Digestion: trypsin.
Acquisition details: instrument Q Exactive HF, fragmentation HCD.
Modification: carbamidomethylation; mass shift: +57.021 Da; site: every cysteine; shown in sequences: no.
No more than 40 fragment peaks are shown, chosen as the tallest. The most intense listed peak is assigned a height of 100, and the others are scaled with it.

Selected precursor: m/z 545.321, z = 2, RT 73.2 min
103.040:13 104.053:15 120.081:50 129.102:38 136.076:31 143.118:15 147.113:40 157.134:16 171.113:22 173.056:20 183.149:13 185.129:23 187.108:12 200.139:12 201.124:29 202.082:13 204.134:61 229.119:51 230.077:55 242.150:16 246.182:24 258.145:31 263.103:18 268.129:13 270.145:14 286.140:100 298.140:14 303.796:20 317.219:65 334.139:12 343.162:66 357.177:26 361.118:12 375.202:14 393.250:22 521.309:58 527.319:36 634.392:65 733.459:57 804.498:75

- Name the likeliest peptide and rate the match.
  N(+0.98)GLAVLGAFVK (high)

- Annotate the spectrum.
  b3 at 286.14, y8 at 804.50, y6 at 634.39, y5 at 521.31, y7 at 733.46, immonium F at 120.08, y1 at 147.11, y1-18 at 129.10, a3 at 258.15, b4 at 357.18, y2 at 246.18, int(LA) at 185.13, y3 at 393.25, int(GL) at 171.11, b2 at 173.06, int(GLA) at 242.15, int(LA-28) at 157.13, int(GL-28) at 143.12, int(GAFV) at 375.20, b3-18 at 268.13

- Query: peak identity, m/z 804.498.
  The peak at m/z 804.498 is assigned to y8, which represents the last 8 residues (AVLGAFVK), charge 1+.

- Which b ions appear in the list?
  b2, b3 and b4.